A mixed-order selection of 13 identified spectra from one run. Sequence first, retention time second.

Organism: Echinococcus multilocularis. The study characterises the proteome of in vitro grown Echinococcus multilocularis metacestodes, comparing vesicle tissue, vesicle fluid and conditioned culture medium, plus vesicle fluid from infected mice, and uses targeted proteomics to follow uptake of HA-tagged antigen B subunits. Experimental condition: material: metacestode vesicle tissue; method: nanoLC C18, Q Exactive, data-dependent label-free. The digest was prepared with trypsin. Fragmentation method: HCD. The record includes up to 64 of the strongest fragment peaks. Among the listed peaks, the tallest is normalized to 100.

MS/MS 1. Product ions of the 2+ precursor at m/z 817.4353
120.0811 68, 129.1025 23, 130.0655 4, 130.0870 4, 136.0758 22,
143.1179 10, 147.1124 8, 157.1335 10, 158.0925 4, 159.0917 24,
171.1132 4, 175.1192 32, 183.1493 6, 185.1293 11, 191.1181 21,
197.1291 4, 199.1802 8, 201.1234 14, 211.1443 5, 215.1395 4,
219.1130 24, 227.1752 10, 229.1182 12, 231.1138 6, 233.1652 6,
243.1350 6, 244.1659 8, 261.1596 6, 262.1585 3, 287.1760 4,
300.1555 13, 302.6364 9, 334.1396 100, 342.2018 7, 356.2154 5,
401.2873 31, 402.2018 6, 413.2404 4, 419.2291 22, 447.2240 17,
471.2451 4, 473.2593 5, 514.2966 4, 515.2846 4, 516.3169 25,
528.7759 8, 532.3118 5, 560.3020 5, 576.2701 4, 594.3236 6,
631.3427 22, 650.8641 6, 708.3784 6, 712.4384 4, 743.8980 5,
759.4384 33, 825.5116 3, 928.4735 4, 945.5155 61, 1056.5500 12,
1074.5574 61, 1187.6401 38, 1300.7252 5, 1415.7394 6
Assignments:
ion	m/z
y1 +R	175.12
y3 +LL	401.29
y4 +D	516.32
y5 +D	631.34
y6 +K	759.44
y7 +W	945.52
y7(2+)	473.26
y8 +E	1074.56
y9 +L	1187.64
y9(2+)	594.32
y10 +L	1300.73
y10(2+)	650.86
y11(2+) +D	708.38
y12(2+) +A	743.90
b2 +FA	219.11
b3 +D	334.14
b4 +L	447.22
b5 +L	560.30
y1-NH3	158.09
y8-H2O	1056.55
y8-H2O(2+)	528.78
a2	191.12
a4	419.23
a5	532.31
internal-LL-CO	199.18
internal-DL-CO	201.12
internal-LE-CO	215.14
internal-LL	227.18
internal-DL	229.12
internal-LE	243.14
internal-ADL	300.16
internal-DLL	342.20
internal-LLE	356.22
internal-ADLL	413.24
internal-DLLE	471.25
imm(F)	120.08
imm(W)	159.09
Top hit: FADLLEWKDDLLR (0.99)
Recorded at 42.7 min

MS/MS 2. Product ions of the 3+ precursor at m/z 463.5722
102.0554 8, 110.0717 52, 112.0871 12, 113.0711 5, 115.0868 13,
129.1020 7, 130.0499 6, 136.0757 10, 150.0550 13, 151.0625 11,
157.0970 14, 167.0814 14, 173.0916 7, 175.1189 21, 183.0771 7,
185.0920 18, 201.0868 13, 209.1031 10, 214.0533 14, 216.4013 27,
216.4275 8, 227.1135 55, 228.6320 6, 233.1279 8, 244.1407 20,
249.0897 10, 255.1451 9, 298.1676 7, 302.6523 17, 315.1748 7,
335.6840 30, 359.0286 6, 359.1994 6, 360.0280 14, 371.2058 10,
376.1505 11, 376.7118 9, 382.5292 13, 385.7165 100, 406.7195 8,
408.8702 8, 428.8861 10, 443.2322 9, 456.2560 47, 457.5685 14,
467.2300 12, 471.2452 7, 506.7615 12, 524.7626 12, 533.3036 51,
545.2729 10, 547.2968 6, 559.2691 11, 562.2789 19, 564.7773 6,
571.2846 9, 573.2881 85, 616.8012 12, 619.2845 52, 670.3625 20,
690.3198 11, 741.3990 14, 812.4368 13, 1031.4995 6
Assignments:
ion	m/z
y1 +R	175.12
y3 +SP	359.20
y4 +P	456.26
y4(2+)	228.63
y7(2+) +ASR	385.72
y8(2+) +D	443.23
y9(2+) +Y	524.76
y10(2+) +P	573.29
y10(3+)	382.53
b2 +SR	244.14
b5 +PYD	619.28
b6 +A	690.32
b8(2+) +SR	467.23
b10(2+) +PS	559.27
y2-NH3	255.15
y5-NH3(2+)	298.17
y7-H2O(2+)	376.71
y9-NH3	1031.50
y10-NH3(2+)	564.78
b2-NH3	227.11
parent-H2O(3+)	457.57
internal-PS-CO	157.10
internal-PS-H2O	167.08
internal-PS	185.09
internal-ASR	315.17
internal-PYD	376.15
imm(R-NH3)	112.09
imm(Y)	136.08
Top hit: SRPYDASRPSPR (0.99)
Probable second peptide in the scan: TM(ox)EAEAAHGTVTR, 3+, precursor 463.89. Ions: b2 249.09, y5 533.30, y6 670.36, y7 741.40, y8 812.44
Recorded at 14.2 min

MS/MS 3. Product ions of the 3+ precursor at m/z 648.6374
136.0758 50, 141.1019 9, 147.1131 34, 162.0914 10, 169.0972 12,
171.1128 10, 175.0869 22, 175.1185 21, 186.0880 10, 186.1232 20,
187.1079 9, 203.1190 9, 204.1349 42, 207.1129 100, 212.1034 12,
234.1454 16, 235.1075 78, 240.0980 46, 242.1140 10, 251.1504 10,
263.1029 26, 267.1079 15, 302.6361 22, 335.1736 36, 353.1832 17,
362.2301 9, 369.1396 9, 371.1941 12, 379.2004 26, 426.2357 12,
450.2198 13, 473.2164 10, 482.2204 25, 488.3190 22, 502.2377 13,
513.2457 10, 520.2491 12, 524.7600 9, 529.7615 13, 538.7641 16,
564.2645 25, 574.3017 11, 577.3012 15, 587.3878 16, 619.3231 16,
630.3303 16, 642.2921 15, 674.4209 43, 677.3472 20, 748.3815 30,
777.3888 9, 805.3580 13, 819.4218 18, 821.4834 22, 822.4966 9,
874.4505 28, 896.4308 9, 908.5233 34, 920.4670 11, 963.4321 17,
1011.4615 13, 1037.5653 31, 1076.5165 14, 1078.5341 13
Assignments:
ion	m/z
y1 +K	147.11
y2 +G	204.13
y3 +M	335.17
y6 +ANV	619.32
y8 +YN	896.43
y9 +D	1011.46
b2 +DF	263.10
b4 +LH	513.25
b5 +E	642.29
b6 +Y	805.36
y2-H2O	186.12
y2-NH3	187.11
a2	235.11
imm(Y)	136.08
Top hit: DFLHEYKDYNANVMGK (0.99)
Recorded at 30.6 min

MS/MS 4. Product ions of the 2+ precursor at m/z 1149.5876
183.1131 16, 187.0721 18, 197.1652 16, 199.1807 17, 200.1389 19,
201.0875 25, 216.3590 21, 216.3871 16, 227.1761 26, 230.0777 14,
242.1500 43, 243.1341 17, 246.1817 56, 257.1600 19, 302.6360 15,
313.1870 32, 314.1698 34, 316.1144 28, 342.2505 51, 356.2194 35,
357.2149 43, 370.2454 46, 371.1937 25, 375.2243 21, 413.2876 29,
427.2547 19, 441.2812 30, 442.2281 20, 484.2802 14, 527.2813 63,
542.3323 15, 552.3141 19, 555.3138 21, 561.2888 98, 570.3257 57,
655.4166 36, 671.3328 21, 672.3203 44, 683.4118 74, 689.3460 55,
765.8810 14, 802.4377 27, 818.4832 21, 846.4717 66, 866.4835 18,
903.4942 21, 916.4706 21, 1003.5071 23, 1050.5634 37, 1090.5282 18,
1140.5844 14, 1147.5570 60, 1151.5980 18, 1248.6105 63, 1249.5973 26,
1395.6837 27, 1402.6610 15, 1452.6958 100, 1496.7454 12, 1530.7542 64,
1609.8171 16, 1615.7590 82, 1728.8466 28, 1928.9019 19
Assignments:
ion	m/z
y2 +VK	246.18
y3 +E	375.22
y5 +GE	561.29
y6 +Q	689.35
y7 +I	802.44
y8 +N	916.47
y9 +S	1003.51
y10 +S	1090.53
y11 +G	1147.56
y12 +T	1248.61
y13 +F	1395.68
y14 +G	1452.70
y15 +Y	1615.76
y16 +L	1728.85
y18 +AE	1928.90
b2 +KA	200.14
b3 +G	257.16
b4 +I	370.25
b5 +A	441.28
b6 +E	570.33
b7 +L	683.41
b8 +Y	846.47
b9 +G	903.49
b10 +F	1050.56
b11 +T	1151.60
b15	1496.75
b16 +I	1609.82
y3-H2O	357.21
y6-H2O	671.33
y6-NH3	672.32
b2-NH3	183.11
b6-H2O	552.31
a4	342.25
a5	413.29
a6	542.33
a7	655.42
a8	818.48
parent-H2O(2+)	1140.58
internal-GE	187.07
internal-AE	201.09
internal-IQ	242.15
internal-EL	243.13
internal-AGIA	313.19
internal-IAE	314.17
internal-GEE	316.11
internal-GIAE	371.19
internal-IAEL	427.25
Top hit: KAGIAELYGFTGSSNIQGEEVK (0.99)
Recorded at 33.2 min

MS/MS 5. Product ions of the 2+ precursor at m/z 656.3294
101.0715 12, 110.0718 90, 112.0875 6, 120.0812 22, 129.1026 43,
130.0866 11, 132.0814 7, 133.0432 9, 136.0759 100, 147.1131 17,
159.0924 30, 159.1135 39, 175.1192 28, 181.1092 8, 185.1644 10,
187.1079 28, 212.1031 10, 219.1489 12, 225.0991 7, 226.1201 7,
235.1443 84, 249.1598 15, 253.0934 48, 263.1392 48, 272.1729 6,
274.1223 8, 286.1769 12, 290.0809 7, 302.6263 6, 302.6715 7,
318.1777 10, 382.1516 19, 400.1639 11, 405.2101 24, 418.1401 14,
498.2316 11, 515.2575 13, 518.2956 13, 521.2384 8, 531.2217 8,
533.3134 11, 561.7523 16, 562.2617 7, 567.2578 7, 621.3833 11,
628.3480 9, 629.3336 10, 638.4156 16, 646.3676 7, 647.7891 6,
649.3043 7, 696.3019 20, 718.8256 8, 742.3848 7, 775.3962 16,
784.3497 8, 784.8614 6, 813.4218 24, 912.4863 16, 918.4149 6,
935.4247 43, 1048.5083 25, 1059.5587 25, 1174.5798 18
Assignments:
ion	m/z
y1 +R	175.12
y4 +PNE	515.26
y5 +L	628.35
y6 +N	742.38
y7 +A	813.42
y8 +V	912.49
y9 +F	1059.56
y10 +D	1174.58
b2 +HD	253.09
b3 +F	400.16
y4-NH3	498.23
b3-H2O	382.15
a2	225.10
imm(H)	110.07
imm(R-NH3)	112.09
imm(F)	120.08
Top hit: HDFVANLPNER (0.99)
Recorded at 24.0 min

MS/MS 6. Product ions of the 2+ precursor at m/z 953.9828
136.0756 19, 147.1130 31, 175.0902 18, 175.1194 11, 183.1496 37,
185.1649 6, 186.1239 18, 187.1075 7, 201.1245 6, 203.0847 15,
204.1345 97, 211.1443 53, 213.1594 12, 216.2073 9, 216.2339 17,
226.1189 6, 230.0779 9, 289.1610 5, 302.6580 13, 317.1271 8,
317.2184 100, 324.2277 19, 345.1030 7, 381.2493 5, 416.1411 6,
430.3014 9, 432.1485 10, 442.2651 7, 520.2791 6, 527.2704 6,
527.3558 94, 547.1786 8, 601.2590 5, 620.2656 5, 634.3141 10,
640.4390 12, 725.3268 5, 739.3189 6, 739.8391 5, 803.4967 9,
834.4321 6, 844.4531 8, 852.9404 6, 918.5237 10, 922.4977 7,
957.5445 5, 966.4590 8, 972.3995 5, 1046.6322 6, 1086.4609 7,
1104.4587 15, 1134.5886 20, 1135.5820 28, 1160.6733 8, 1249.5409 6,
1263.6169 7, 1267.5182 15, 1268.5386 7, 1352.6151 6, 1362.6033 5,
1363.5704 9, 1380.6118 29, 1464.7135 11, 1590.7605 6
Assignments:
ion	m/z
y1 +K	147.11
y2 +G	204.13
y3 +I	317.22
y4 +I	430.30
y5 +P	527.36
y6 +L	640.44
y7 +Y	803.50
y8 +D	918.52
y9 +K	1046.63
y10 +N	1160.67
y15(2+)	852.94
b2 +MA	203.08
b3 +N	317.13
b4 +D	432.15
b5 +D	547.18
b10	1104.46
b11 +Y	1267.52
b12 +L	1380.61
b14 +PI	1590.76
y2-H2O	186.12
y2-NH3	187.11
b9-NH3	972.40
b10-H2O	1086.46
b12-H2O	1362.60
b12-NH3	1363.57
a2	175.09
a12	1352.62
internal-LP-CO	183.15
internal-SL	201.12
internal-LP	211.14
internal-ND	230.08
internal-LPI	324.23
internal-NDD	345.10
internal-PIIG	381.25
internal-ANDD	416.14
internal-KDYL	520.28
imm(Y)	136.08
Top hit: MANDDSLNKDYLPIIGK (0.99)
Recorded at 33.8 min

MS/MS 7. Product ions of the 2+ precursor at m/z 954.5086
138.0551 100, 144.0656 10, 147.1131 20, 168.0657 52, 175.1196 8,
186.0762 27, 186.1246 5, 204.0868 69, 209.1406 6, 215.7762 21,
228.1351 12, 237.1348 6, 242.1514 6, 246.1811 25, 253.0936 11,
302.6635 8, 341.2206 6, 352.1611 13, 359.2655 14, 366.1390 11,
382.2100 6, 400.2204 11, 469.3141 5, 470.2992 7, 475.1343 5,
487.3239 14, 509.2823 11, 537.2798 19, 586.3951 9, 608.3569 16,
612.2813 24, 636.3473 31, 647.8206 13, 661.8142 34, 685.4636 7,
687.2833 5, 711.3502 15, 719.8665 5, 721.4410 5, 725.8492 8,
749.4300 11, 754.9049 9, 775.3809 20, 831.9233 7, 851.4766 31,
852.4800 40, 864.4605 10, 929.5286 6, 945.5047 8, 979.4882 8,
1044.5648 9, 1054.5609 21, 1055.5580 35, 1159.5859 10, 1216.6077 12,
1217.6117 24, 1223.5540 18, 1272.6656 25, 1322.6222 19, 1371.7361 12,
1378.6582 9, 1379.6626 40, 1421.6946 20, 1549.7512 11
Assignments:
ion	m/z
y1 +K	147.11
y2 +V	246.18
y3 +I	359.27
y4 +Q	487.32
y5 +V	586.40
y6 +V	685.46
y8 +ED	929.53
y9 +D	1044.56
y10 +D	1159.59
y11 +L	1272.67
y12 +V	1371.74
y13(2+) +H	754.90
b4	400.22
b5 +H	537.28
b6 +V	636.35
b7 +L	749.43
b8 +D	864.46
b9 +D	979.49
b11 +ED	1223.55
b11(2+)	612.28
b12 +V	1322.62
b12(2+)	661.81
b13 +V	1421.69
b13(2+)	711.35
b14 +Q	1549.75
b14(2+)	775.38
b15(2+) +I	831.92
y4-H2O	469.31
y4-NH3	470.30
b4-H2O	382.21
a5	509.28
a6	608.36
a7	721.44
parent-H2O(2+)	945.50
internal-GK	186.12
internal-HV-CO	209.14
internal-VQ	228.14
internal-HV	237.13
internal-QI	242.15
internal-DH	253.09
internal-VQI	341.22
internal-DHV	352.16
internal-DDED	475.13
Top hit: VGKDHVLDDEDVVQIVK (0.99)
Recorded at 29.2 min

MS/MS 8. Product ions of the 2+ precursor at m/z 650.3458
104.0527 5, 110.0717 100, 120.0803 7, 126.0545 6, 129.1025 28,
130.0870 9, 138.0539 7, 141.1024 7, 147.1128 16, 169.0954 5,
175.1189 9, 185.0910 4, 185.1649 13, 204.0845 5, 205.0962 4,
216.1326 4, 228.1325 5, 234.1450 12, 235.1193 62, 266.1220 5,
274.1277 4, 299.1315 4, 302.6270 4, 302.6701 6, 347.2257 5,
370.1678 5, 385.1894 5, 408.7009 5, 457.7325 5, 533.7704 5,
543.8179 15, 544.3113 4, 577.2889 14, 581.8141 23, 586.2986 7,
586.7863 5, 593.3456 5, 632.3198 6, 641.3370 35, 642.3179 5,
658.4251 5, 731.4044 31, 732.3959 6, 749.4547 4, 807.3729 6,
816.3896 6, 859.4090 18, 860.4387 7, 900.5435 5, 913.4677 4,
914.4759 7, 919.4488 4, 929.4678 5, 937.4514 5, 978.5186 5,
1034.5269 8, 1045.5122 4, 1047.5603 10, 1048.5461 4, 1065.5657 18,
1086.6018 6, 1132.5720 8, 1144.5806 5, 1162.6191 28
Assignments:
ion	m/z
y1 +K	147.11
y2 +S	234.15
y3 +L	347.23
y6 +RFV	749.45
y8 +ND	978.52
y9 +S	1065.57
y10 +P	1162.62
y10(2+)	581.81
b2 +HP	235.12
b9(2+)	533.77
b10(2+) +S	577.29
y1-H2O	129.10
y1-NH3	130.09
y2-H2O	216.13
y9-H2O	1047.56
b9-H2O	1048.55
parent-H2O(2+)	641.34
internal-PS	185.09
internal-PSN	299.13
imm(H)	110.07
imm(F)	120.08
Top hit: HPSNDRFVLSK (0.99)
Recorded at 17.1 min

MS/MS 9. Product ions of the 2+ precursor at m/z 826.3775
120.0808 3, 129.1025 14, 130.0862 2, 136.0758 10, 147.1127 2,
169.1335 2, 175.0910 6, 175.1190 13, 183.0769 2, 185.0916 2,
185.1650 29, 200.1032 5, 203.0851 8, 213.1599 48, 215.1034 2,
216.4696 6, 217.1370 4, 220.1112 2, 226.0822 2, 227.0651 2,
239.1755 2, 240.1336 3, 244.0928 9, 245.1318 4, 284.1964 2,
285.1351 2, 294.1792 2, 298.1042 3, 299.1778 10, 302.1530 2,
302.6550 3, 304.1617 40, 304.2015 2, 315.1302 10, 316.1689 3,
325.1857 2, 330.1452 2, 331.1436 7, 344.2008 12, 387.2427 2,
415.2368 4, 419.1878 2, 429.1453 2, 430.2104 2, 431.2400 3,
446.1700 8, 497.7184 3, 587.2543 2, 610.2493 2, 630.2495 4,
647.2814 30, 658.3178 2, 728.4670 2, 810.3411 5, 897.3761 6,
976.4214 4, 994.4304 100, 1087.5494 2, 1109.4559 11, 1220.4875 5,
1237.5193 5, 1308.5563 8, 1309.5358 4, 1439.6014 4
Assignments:
ion	m/z
y1 +R	175.12
y2 +E	304.16
y3 +D	419.19
y5 +PM	647.28
y6 +Y	810.34
y7 +S	897.38
y8 +P	994.43
y8(2+)	497.72
y9 +D	1109.46
y10 +Q	1237.52
y11 +A	1308.56
y12 +M	1439.60
b2 +VL	213.16
b3 +M	344.20
b4 +A	415.24
b6 +QD	658.32
y5-NH3	630.25
y8-H2O	976.42
y10-NH3	1220.49
a2	185.17
a4	387.24
internal-MA-CO	175.09
internal-PS	185.09
internal-AQ	200.10
internal-MA	203.09
internal-LM-CO	217.14
internal-QD	244.09
internal-LM	245.13
internal-AQD	315.13
internal-LMA	316.17
internal-MAQ	331.14
internal-MAQD	446.17
imm(Y)	136.08
Top hit: VLMAQDPSYPMDER (0.99)
Recorded at 28.4 min

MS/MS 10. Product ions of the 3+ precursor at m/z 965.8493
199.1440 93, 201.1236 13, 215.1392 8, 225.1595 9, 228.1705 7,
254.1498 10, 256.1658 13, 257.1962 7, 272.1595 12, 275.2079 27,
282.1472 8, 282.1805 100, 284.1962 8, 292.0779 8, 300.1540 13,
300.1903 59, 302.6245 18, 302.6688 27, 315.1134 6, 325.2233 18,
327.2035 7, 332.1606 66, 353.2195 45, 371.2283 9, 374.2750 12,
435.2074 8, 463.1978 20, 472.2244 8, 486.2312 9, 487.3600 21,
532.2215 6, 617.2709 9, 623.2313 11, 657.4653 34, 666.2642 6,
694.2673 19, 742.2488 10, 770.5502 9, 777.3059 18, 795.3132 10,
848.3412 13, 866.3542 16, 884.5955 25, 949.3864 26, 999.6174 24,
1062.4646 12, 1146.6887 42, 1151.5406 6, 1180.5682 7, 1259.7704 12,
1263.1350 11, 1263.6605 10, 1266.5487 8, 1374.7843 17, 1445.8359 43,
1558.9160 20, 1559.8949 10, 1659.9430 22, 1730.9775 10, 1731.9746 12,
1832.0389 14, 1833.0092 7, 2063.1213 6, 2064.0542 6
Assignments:
ion	m/z
y2 +KK	275.21
y3 +V	374.28
y4 +L	487.36
y6 +GL	657.47
y7 +I	770.55
y8 +N	884.60
y9 +D	999.62
y10 +F	1146.69
y11 +I	1259.77
y12 +D	1374.78
y13 +A	1445.84
y14 +I	1558.92
y17 +TAT	1832.04
y19 +C(cam)A	2063.12
b2 +VV	199.14
b3 +T	300.19
b4 +A	371.23
y2-H2O	257.20
b3-H2O	282.18
b4-H2O	353.22
internal-VT	201.12
internal-TI	215.14
internal-VK	228.17
internal-VTA-H2O	254.15
internal-VTA	272.16
internal-IGL	284.20
internal-MC(cam)	292.08
internal-IAD	300.15
internal-PAY	332.16
internal-PAYM	463.20
internal-PAYMC(cam)	623.23
internal-PAYMC(cam)A	694.27
Top hit: VVTAPAYMC(cam)ATATIADIFDNIGLLVKK (0.99)
Recorded at 52.3 min

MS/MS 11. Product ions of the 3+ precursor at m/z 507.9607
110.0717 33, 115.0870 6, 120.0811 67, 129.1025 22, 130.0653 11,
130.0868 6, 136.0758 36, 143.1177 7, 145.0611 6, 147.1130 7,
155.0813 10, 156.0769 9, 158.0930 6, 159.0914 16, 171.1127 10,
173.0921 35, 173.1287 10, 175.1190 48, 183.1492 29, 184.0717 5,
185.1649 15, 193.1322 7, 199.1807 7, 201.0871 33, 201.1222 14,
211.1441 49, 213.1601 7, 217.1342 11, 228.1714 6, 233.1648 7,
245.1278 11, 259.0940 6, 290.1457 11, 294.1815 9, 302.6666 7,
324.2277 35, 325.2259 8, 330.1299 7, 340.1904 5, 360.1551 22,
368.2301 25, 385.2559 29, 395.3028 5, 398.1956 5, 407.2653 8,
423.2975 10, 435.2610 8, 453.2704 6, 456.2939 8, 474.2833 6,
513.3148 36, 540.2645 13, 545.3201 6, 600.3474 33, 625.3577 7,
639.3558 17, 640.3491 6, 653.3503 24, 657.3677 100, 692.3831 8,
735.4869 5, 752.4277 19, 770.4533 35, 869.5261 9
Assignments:
ion	m/z
y1 +R	175.12
y3 +PL	385.26
y3(2+)	193.13
y4 +A	456.29
y5 +G	513.31
y6 +S	600.35
y7 +G	657.37
y8 +L	770.45
y9 +V	869.53
y9(2+)	435.26
b2 +AE	201.09
b3 +E	330.13
b5 +PL	540.26
b6 +L	653.35
y1-NH3	158.09
y3-NH3	368.23
y7-H2O	639.36
a2	173.09
a6	625.36
internal-LG-CO	143.12
internal-GS	145.06
internal-LG	171.11
internal-PL-CO	183.15
internal-LV-CO	185.16
internal-PL	211.14
internal-LV	213.16
internal-EE	259.09
internal-PLL	324.23
internal-PLLV	423.30
internal-EPLL	453.27
Top hit: AEEPLLVLGSGAPLR (0.99)
Recorded at 39.1 min

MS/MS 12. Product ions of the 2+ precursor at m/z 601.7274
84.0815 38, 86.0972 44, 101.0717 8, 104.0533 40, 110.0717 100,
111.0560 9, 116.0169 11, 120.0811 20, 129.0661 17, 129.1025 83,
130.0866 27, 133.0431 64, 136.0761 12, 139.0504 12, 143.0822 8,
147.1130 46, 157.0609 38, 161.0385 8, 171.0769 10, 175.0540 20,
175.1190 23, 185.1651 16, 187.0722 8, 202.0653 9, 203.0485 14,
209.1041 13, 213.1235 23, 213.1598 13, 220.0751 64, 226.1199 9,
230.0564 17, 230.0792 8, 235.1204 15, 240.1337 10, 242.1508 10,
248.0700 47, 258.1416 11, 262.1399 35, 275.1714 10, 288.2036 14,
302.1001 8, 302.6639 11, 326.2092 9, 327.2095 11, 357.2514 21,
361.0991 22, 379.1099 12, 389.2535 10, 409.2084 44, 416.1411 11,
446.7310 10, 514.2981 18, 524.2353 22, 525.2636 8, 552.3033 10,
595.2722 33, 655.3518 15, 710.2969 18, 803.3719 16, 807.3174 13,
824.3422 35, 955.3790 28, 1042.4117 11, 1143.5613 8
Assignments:
ion	m/z
y1 +K	147.11
y2 +D	262.14
y3 +F	409.21
y4 +D	524.24
y5 +A	595.27
y6 +D	710.30
y7 +N	824.34
y8 +M	955.38
y9 +S	1042.41
b2 +C(cam)S	248.07
b3 +M	379.11
y1-H2O	129.10
y1-NH3	130.09
y7-NH3	807.32
b2-H2O	230.06
b3-H2O	361.10
a1	133.04
a2	220.08
internal-DA	187.07
internal-ND	230.08
internal-DAD	302.10
internal-NDAD	416.14
imm(K-NH3)	84.08
imm(M)	104.05
imm(F)	120.08
Top hit: C(cam)SMNDADFDK (0.99)
Recorded at 19.4 min

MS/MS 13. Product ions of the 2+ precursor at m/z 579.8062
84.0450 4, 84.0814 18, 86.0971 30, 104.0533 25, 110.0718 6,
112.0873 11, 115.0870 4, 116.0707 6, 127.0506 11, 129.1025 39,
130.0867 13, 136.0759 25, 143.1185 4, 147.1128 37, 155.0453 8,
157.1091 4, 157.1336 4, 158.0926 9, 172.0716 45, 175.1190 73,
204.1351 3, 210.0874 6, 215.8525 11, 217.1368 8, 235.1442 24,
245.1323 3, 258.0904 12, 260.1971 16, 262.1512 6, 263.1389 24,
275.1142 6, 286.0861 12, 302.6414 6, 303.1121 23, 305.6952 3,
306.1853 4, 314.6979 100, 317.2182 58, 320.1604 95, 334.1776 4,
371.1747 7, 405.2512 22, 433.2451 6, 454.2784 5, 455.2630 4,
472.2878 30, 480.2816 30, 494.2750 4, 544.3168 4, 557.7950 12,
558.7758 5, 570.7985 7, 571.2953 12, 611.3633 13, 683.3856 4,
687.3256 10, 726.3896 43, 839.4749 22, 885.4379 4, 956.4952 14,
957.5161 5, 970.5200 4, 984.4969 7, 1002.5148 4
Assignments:
ion	m/z
y1 +R	175.12
y4 +PTV	472.29
y5(2+) +R	314.70
y8(2+) +MID	494.28
b2 +GN	172.07
b3 +M	303.11
b6 +IDR	687.33
b9 +PTV	984.50
y1-H2O	157.11
y1-NH3	158.09
y4-H2O	454.28
y4-NH3	455.26
y5-NH3	611.36
y5-H2O(2+)	305.70
y5-NH3(2+)	306.19
y6-NH3	726.39
y7-NH3	839.47
y8-NH3	970.52
b2-NH3	155.05
b3-NH3	286.09
a3	275.11
a9	956.50
parent-H2O(2+)	570.80
parent-NH3(2+)	571.30
internal-MI-CO	217.14
internal-MI	245.13
imm(L/I)	86.10
imm(M)	104.05
imm(R-NH3)	112.09
Top hit: GNMIDRPTVR (0.99)
Recorded at 17.8 min